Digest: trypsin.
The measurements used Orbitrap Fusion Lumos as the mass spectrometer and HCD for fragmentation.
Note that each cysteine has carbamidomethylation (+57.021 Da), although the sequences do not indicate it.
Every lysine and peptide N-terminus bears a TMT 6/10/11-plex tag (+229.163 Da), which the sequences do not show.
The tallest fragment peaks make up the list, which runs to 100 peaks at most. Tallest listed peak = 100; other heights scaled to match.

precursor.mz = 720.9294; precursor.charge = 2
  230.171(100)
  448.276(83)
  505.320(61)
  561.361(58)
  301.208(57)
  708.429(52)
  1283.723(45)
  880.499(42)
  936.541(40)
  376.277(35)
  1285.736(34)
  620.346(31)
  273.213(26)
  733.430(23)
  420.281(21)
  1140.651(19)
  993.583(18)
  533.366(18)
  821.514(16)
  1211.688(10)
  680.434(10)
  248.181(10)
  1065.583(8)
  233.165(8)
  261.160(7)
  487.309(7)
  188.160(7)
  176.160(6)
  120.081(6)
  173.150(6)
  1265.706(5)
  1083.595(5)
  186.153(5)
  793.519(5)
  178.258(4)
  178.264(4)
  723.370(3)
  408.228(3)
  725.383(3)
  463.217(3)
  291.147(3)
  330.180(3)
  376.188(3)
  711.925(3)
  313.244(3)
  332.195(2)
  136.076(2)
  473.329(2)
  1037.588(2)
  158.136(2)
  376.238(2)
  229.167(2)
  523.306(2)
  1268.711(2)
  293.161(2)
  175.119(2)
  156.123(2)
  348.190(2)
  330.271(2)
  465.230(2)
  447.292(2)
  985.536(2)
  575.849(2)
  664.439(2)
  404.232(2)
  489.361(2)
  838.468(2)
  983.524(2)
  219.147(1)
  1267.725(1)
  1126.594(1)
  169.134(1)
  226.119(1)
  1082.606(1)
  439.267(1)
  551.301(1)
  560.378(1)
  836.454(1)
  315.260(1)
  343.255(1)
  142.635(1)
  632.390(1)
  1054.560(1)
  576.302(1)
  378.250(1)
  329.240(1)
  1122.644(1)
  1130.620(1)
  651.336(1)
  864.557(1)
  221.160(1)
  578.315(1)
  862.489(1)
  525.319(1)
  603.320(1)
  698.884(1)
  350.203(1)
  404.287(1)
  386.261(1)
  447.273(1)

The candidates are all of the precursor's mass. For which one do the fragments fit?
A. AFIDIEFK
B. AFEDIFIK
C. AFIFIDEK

C

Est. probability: 0.99
Marked peaks: 376.277 y1+ | 505.320 y2+ | 620.346 y3+ | 733.430 y4+ | 880.499 y5+ | 993.583 y6+ | 1140.651 y7+ | 301.208 b1+ | 448.276 b2+ | 561.361 b3+ | 708.429 b4+ | 821.514 b5+ | 936.541 b6+ | 1065.583 b7+ | 487.309 y2-H2O+ | 603.320 y3-NH3+ | 862.489 y5-H2O+ | 1122.644 y7-H2O+ | 273.213 a1+ | 420.281 a2+ | 533.366 a3+ | 680.434 a4+ | 793.519 a5+ | 1037.588 a7+ | 711.925 precursor-H2O++ | 233.165 int FI-CO | 261.160 int FI | 376.188 int FID | 408.228 int FIF | 120.081 imm(F) | 230.171 cleaved tag